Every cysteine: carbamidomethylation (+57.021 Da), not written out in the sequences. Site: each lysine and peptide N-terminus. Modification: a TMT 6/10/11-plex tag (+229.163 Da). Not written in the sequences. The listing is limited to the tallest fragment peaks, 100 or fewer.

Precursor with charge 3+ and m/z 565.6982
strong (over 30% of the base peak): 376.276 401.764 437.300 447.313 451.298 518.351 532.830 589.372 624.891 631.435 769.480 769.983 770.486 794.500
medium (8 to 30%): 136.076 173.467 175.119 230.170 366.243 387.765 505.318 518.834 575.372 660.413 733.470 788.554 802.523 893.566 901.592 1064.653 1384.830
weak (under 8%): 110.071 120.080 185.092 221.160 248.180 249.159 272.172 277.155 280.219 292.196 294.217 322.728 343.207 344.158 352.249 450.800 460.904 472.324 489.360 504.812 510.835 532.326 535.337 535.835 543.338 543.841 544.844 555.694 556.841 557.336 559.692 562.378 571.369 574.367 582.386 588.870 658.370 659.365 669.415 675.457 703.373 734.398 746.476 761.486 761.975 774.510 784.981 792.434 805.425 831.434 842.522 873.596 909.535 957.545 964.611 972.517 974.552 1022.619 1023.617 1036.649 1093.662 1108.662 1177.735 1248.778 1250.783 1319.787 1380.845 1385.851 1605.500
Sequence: KGSAVYLAAK [high, 99%]
Mods: only the fixed ones
Chemical formula: C70[13C]12H138N15[15N]3O19
Calculated monoisotopic mass: 1694.0699 Da
Precursor error: +1.7 ppm
Share of listed intensity explained: 57%
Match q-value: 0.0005
Species: Chlamydomonas reinhardtii
Order taken from the database: none
Matched peaks:
Imm-Y 136.076
whole tag 230.170
int. YL-CO 249.159
int. YL 277.155
b1^2+ 294.217
b2^2+ 322.728
b3^2+ 366.243
y1 376.276
b4^2+ 401.764
y2 447.313
b5^2+ 451.298
y3 518.351
b6^2+ 532.830
precursor-H2O^3+ 559.692
b7^2+ 589.372
b8^2+ 624.891
y4 631.435
b9^2+ 660.413
y5 794.500
b4 802.523
a5 873.596
y6 893.566
b5 901.592
y7 964.611
b6 1064.653
y9 1108.662
b7 1177.735
b8 1248.778

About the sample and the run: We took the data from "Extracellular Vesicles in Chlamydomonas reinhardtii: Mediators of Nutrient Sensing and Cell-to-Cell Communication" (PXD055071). Sample source (organism): Chlamydomonas reinhardtii. Sample conditions: material: extracellular vesicles from culture medium. The peptides result from digestion with trypsin. Instrument: Orbitrap Fusion (fragmentation by HCD).